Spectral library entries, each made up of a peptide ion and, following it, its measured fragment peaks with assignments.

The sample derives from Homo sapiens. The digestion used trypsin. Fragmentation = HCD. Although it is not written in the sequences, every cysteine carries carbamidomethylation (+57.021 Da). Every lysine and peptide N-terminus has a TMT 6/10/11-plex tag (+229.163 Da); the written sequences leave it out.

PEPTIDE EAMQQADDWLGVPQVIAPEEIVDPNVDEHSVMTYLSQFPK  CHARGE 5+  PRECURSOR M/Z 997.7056
101.072	11	imm Q
104.053	1	imm M
110.072	3	imm H
115.087	6	?
120.081	12	imm F
132.081	4	?
136.076	12	imm Y
159.092	64	imm W
198.124	6	internal-PQ-CO
199.108	4	internal-PE-CO
212.103	4	internal-PN
216.098	7	internal-SQ
226.119	59	internal-PQ
227.103	6	internal-PE
228.135	1	internal-QV
230.170	10	intact tag
237.168	11	y2++
240.098	2	?
243.145	2	?
248.181	5	?
265.118	1	internal-TY
274.119	3	?
297.193	4	?
302.099	4	internal-ADD
325.187	43	internal-VPQ
345.179	5	?
356.145	17	internal-PEE
376.276	20	y1
396.224	9	?
409.208	8	?
410.277	4	?
426.198	3	internal-VDPN
427.183	4	internal-APEE
430.157	3	internal-QADD
430.250	6	b2
438.271	17	internal-PQVI
444.727	6	?
469.230	7	internal-PEEI
472.326	3	?
473.329	100	y2
481.314	7	?
492.281	2	?
509.309	15	internal-PQVIA
559.754	5	?
561.292	15	b3
568.299	1	internal-PEEIV
620.398	22	y3
629.790	3	?
630.291	3	?
638.795	7	?
652.793	14	?
683.325	10	internal-PEEIVD
686.333	1	?
689.350	18	b4
692.301	4	internal-PNVDEH
709.837	3	?
728.841	3	?
735.404	2	?
737.845	6	?
748.457	5	y4
754.361	2	?
761.322	1	?
779.334	2	?
817.408	13	b5
835.488	14	y5
860.389	1	?
864.447	5	?
878.400	3	?
888.445	10	b6
948.570	4	y6
977.530	2	?
1003.472	9	b7
1009.444	2	?
1092.478	3	?
1102.561	2	?
1103.053	3	?
1111.063	9	y17++
1111.635	4	y7
1118.500	47	b8
1160.575	1	?
1168.574	2	y18++
1191.624	1	?
1212.681	3	y8
1219.113	3	?
1273.551	3	?
1288.603	1	?
1304.581	11	b9
1343.721	4	y9
1386.638	3	?
1417.663	6	b10
1452.217	4	y23++
1452.723	8	y23++ M+1
1474.687	13	b11
1529.823	2	y11
1530.824	3	y11 M+1
1545.759	3	a12
1573.752	12	b12
1750.804	2	?
2221.115	1	y17
2222.110	3	y17 M+1
Estimated probability: 99%

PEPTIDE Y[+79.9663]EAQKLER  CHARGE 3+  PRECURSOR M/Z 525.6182
101.071	1	imm Q
102.055	3	imm E
112.087	7	imm R-NH3
115.087	4	?
116.071	5	?
136.076	2	imm Y
155.126	3	?
156.123	3	?
157.108	2	y1-H2O
157.133	3	?
158.092	6	y1-NH3
158.130	2	?
159.133	3	?
173.150	4	?
175.119	50	y1
175.156	2	?
176.160	2	?
188.160	2	?
212.116	6	?
215.139	1	?
216.042	2	imm Y(ph)
226.118	1	?
230.170	23	intact tag
243.134	2	?
269.124	3	?
286.151	1	y2-H2O
287.134	2	y2-NH3
304.161	5	y2
313.243	2	?
314.141	2	?
330.270	2	?
345.656	3	?
386.870	2	?
387.755	5	y4++
400.219	2	y3-NH3
417.245	5	y3
445.205	2	a1
451.784	2	y5++
473.200	6	b1
483.625	3	?
487.303	13	y6++
492.957	20	prec-H3PO4+++
493.284	2	?
498.960	100	?
510.281	2	?
519.613	19	prec-H2O+++
519.940	6	prec-NH3+++
522.275	2	?
539.818	7	?
542.820	2	y7-H2O++
551.824	4	y7++
565.804	10	?
570.796	2	b5-H2O++
571.288	4	b5-NH3++
574.248	4	a2
579.801	28	b5++
582.362	2	?
596.361	3	?
600.392	1	internal-KLE
602.242	12	b2
613.832	2	?
622.346	9	?
627.829	1	b6-NH3++
633.355	2	?
635.849	1	?
636.343	13	b6++
645.282	2	a3
646.883	4	?
651.857	2	?
652.861	2	?
659.869	2	?
660.366	7	?
660.882	11	?
668.875	7	?
669.371	10	?
673.278	9	b3
673.338	6	?
678.869	1	?
686.867	9	?
690.305	2	?
692.842	1	?
699.851	2	?
700.346	9	?
700.866	26	b7++
701.851	13	?
708.858	15	?
709.356	29	?
757.475	3	y4-NH3
799.487	1	?
801.338	7	b4
818.363	4	?
1243.582	2	?
1244.565	2	?
1245.599	1	?
1247.573	2	?
1258.583	2	?
1260.584	3	?
1262.585	2	?
1264.601	3	?
1266.589	2	?
Estimated probability: 99%

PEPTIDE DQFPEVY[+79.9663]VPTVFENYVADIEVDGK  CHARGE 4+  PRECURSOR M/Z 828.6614
101.071	15	imm Q
102.055	7	imm E
110.072	23	?
116.053	6	?
120.081	51	imm F
121.076	6	?
133.086	27	?
136.062	14	?
136.076	45	imm Y
143.118	19	internal-VA-CO
147.113	8	?
152.056	8	?
167.056	18	?
171.113	32	internal-VA
175.119	9	?
181.097	21	internal-PT-H2O
183.113	10	internal-TV-H2O
185.165	9	?
191.118	7	?
199.108	15	internal-PT
199.181	13	?
201.124	14	internal-TV
213.160	9	?
215.128	27	?
216.042	61	imm Y(ph)
216.098	15	internal-EN-CO
219.113	8	?
221.085	7	?
225.043	25	?
225.160	8	?
227.103	12	internal-PE
229.118	7	internal-EV
230.170	28	intact tag
237.135	6	?
239.095	33	?
243.134	7	internal-IE
244.093	7	internal-EN
248.181	25	?
249.160	7	?
257.124	6	?
259.154	9	?
270.181	30	?
280.166	19	internal-VPT-H2O
287.160	7	?
298.176	13	internal-VPT
299.061	21	?
315.111	18	internal-VY[+79.9663]-CO
326.172	6	internal-PEV
342.495	6	?
343.105	17	internal-VY[+79.9663]
358.161	7	internal-DIE
363.165	7	?
376.275	21	y1
379.161	6	?
383.240	11	?
383.265	10	?
391.161	13	internal-FEN
417.252	6	?
423.713	9	?
433.297	100	y2
473.256	25	b2
492.244	6	?
512.283	15	?
526.229	6	?
548.325	77	y3
554.224	8	internal-FENY
569.201	19	internal-PEVY[+79.9663]
594.762	13	?
598.265	6	?
620.324	80	b3
620.361	9	?
626.257	10	?
644.299	6	?
647.392	49	y4
671.304	7	?
714.715	9	?
725.324	12	?
758.422	15	y5-H2O
769.799	6	?
774.376	8	?
776.434	32	y5
818.425	8	a5
833.381	7	?
846.419	83	b5
851.394	14	?
871.431	35	?
889.519	10	y6
893.442	8	?
918.488	7	?
945.489	38	b6
1004.546	10	y7
1014.326	6	?
1075.579	15	y8
1136.519	7	?
1174.650	8	y9
1188.517	29	b7
1287.585	32	b8
1972.774	7	?
2400.301	6	?
3085.327	7	?
Estimated probability: 99%

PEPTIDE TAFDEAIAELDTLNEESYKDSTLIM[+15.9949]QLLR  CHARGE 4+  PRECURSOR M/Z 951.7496
102.056	15	imm E
110.072	11	?
120.081	7	imm F
136.076	3	imm Y
157.134	2	internal-AI-CO
158.118	2	?
172.324	2	?
173.092	7	internal-EA-CO
175.119	14	y1
182.093	2	?
183.113	2	?
185.129	4	internal-AI
189.087	2	internal-ST
197.129	2	internal-TL-H2O
199.072	2	internal-DT-H2O
201.087	15	internal-EA
212.103	2	?
215.139	3	internal-TL
217.082	3	internal-DT
219.806	7	?
219.812	6	?
229.119	2	internal-LD
230.170	15	intact tag
248.181	11	?
269.150	7	?
271.177	2	y2-NH3
288.203	3	y2
312.155	3	?
314.171	8	internal-EAI
358.161	3	internal-ELD
376.276	11	?
397.200	14	?
401.286	2	y3
402.255	2	b2
429.198	2	internal-DEAI
432.719	19	?
441.199	2	?
457.633	2	?
489.262	12	?
524.780	6	?
525.282	7	?
529.346	2	y4
549.325	7	b3
612.383	2	y5-CH4SO
632.367	3	?
664.351	21	b4
676.382	6	y5
705.899	2	?
746.425	12	?
765.399	3	a5
789.462	2	y6
793.393	42	b5
831.997	2	?
836.436	3	a6
838.551	3	y7-CH4SO
846.419	2	b6-H2O
863.425	4	?
863.492	3	y12++
864.430	100	b6
875.009	10	y13-CH4SO++
884.476	3	?
907.006	9	y13++
939.532	12	y14-CH4SO++
971.527	5	y14++
973.595	2	?
977.516	27	b7
1004.052	9	?
1026.628	9	y9-CH4SO
1048.552	12	b8
1053.061	7	?
1061.076	17	y16-CH4SO++
1090.628	3	y9
1093.072	11	y16++
1117.619	14	?
1141.655	4	y10-CH4SO
1150.113	3	?
1168.139	11	?
1177.595	19	b9
1200.633	3	?
1217.142	6	?
1225.655	11	y19-CH4SO++
1249.143	3	y19-NH3++
1257.649	3	y19++
1258.153	6	y19++ M+1
1282.694	3	?
1337.713	3	?
1347.212	7	?
1382.734	3	?
2481.085	3	?
3122.866	3	?
3689.687	3	?
Estimated probability: 99%